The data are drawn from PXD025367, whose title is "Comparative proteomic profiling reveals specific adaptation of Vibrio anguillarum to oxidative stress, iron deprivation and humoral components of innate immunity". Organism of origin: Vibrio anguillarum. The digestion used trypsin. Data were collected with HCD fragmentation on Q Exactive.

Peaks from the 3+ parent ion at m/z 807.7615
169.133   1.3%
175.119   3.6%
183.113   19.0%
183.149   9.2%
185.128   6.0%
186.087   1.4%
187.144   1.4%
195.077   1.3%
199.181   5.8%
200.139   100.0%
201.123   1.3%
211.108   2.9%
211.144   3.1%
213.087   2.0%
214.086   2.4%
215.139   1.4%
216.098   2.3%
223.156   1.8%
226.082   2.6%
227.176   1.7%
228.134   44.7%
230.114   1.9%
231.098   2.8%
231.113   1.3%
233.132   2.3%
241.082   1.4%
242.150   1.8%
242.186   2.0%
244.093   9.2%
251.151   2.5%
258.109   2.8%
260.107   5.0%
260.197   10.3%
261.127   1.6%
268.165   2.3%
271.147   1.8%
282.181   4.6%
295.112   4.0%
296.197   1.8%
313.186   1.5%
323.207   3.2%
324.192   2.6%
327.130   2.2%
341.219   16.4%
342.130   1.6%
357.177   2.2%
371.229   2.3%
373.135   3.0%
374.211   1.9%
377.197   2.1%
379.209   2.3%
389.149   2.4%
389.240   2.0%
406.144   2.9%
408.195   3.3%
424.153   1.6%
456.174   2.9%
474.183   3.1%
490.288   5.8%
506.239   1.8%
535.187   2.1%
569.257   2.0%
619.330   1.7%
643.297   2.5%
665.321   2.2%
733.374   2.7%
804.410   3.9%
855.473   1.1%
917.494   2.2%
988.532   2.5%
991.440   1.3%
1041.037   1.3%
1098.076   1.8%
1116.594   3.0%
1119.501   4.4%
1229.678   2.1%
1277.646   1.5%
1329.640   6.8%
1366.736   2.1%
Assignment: NLINEETLQHLQALANETELK, 99%
Mods: none
Elemental formula: C104H173N29O37
Theoretical neutral mass: 2420.2547 Da
Mass error: +3.3 ppm
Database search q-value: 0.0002
Protein: Glucose-6-phosphate isomerase (pgi, A0AAW4B3J3)
Observed mass: 2420.263 Da
Ions assigned:
- 186.087: int(AN)
- 187.144: int(TL-CO)
- 199.181: int(LI-CO)
- 200.139: a2
- 211.108: b2-NH3
- 213.087: int(ET-H2O)
- 215.139: int(TL)
- 216.098: int(NE-CO)
- 223.156: int(HL-CO)
- 226.082: int(NE-H2O)
- 227.176: int(LI)
- 228.134: b2
- 231.098: int(ET)
- 242.150: int(LQ)
- 242.186: y2-H2O
- 244.093: int(NE)
- 251.151: int(HL)
- 260.197: y2
- 313.186: int(LQA)
- 323.207: b3-H2O
- 324.192: b3-NH3
- 341.219: b3
- 357.177: int(INE)
- 371.229: y3-H2O
- 373.135: int(NEE)
- 379.209: int(LQH)
- 389.240: y3
- 474.183: int(NEET)
- 490.288: y4
- 619.330: y5
- 733.374: y6
- 804.410: y7
- 917.494: y8
- 988.532: y9
- 1041.037: y18++
- 1116.594: y10
- 1229.678: y11
- 1366.736: y12
Likely also present: LAMQEFM(+15.99)ILPIGASNFHEAMR/3 at m/z 808.06, with y1 175.119, b2 185.128, y3 377.197, y4 506.239, y5 643.297, y8 991.440, y10 1119.501, y12 1329.640